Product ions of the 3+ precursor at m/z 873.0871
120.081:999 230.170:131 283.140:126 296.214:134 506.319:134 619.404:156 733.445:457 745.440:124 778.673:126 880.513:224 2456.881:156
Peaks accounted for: {"506.319": "b2 +[TMT6plex]-IY", "619.404": "b3 +I", "733.445": "b4 +N", "880.513": "b5 +F", "283.140": "int PAN", "120.081": "F immonium", "230.170": "cleaved tag"}
Putative peptide: [TMT6plex]-IYINFVDMDPANVAWNNSTFG [60%]

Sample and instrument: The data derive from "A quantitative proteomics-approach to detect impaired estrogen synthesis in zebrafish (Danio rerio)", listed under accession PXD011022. The sample was taken from Danio rerio. The sample: material: testis; time: 21 days exposure. Proteolytic enzyme: trypsin. The instrument used was Q Exactive.